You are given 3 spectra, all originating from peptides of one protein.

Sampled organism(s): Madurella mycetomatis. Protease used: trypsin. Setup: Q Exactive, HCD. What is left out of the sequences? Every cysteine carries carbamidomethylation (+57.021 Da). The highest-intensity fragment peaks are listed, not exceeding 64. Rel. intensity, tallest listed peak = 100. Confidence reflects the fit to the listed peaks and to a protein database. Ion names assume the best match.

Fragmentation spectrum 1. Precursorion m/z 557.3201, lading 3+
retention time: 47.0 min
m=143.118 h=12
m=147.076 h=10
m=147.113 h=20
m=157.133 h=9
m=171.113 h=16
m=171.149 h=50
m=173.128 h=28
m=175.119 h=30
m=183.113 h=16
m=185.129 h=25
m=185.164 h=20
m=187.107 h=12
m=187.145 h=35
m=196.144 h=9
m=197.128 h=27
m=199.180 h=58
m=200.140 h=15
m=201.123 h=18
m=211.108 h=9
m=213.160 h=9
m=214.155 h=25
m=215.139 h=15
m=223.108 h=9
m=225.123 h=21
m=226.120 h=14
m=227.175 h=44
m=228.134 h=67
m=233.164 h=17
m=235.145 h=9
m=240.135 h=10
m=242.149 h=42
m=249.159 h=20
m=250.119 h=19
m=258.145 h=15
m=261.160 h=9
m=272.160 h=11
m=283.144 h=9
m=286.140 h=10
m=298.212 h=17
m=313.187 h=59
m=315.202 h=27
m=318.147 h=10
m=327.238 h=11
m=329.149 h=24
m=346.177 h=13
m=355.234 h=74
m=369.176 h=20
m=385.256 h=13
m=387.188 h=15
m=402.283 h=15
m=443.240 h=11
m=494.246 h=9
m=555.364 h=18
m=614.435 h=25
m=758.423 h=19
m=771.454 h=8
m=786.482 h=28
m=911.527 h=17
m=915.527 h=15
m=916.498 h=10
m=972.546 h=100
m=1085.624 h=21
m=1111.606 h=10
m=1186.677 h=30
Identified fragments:
175.12  y1 +R
402.28  y3 +VK
614.44  y5 +LV
786.48  y7 +GD
915.53  y8 +E
972.55  y9 +G
1085.62  y10 +L
1186.68  y11 +T
385.26  y3-NH3
171.15  a2
272.16  internal-GIT
286.14  internal-DGI
327.24  internal-VVK
387.19  internal-DGIT
Call: VVDGITLGEGDLVVKR - 0.99

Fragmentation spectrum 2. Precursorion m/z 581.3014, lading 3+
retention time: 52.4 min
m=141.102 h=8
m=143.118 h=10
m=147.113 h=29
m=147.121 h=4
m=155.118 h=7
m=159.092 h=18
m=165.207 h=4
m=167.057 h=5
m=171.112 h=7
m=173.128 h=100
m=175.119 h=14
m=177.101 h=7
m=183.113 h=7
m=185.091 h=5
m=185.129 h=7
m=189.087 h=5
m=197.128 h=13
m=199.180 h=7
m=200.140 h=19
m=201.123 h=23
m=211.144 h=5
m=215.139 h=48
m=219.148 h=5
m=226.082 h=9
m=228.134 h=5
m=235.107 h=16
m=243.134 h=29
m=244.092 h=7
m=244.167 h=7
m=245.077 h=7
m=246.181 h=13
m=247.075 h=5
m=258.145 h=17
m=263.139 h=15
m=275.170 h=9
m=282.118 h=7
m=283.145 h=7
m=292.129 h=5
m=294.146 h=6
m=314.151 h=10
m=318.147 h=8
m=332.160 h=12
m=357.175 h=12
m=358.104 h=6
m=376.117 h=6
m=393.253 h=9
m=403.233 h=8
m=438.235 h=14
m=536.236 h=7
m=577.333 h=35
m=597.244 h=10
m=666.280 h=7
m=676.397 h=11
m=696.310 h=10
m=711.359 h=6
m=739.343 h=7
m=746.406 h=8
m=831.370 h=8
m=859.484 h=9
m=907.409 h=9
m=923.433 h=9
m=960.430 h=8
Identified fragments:
147.11  y1 +K
246.18  y2 +V
393.25  y3 +F
197.13  y3^2+
577.33  y5 +PS
676.40  y6 +V
243.13  b2 +LE
357.18  b3 +N
215.14  a2
282.12  internal-GSH
314.15  internal-PSF-H2O
332.16  internal-PSF
159.09  imm(W)
Call: LENIEGSHWVPSFVK - 0.99

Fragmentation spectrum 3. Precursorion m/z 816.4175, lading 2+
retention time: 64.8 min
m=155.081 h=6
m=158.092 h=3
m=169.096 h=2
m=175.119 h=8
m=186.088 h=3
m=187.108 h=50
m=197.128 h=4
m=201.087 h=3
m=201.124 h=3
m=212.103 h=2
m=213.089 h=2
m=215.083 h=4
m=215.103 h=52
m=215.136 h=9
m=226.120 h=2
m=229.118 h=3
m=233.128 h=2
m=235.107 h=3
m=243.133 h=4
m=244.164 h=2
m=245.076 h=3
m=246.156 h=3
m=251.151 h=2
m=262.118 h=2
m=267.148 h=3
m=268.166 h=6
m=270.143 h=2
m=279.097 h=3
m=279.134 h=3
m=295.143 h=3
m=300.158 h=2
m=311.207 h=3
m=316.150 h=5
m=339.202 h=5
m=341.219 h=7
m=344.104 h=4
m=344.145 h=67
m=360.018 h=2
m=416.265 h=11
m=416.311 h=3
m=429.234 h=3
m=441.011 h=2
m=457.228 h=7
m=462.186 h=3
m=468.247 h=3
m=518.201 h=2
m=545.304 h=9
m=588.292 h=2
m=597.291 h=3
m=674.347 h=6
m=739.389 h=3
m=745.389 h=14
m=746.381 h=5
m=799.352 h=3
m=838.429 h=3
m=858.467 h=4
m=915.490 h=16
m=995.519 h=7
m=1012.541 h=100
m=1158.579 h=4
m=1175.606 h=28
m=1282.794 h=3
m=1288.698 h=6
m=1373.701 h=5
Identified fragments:
175.12  y1 +R
246.16  y2 +A
416.27  y4 +GL
545.30  y5 +E
674.35  y6 +E
745.39  y7 +A
858.47  y8 +L
915.49  y9 +G
1012.54  y10 +P
1175.61  y11 +Y
1288.70  y12 +I
215.10  b2 +DV
344.15  b3 +E
457.23  b4 +I
158.09  y1-NH3
995.52  y10-NH3
1158.58  y11-NH3
187.11  a2
316.15  a3
429.23  a4
155.08  internal-PG
201.09  internal-AE
201.12  internal-VE-CO
229.12  internal-VE
243.13  internal-EI
268.17  internal-PGL
300.16  internal-EGL
339.20  internal-PGLA
468.25  internal-PGLAE
597.29  internal-PGLAEE
Call: DVEIYPGLAEEGLAR - 0.99

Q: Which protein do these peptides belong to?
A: Isoleucine--tRNA ligase, cytoplasmic (MMYC01_202023, A0A175WCW8).

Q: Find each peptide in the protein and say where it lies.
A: LENIEGSHWVPSFVK (423-437), VVDGITLGEGDLVVKR (931-946), DVEIYPGLAEEGLAR (970-984).

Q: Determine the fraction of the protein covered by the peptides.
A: They account for 46 of the protein's 1079 residues (4%).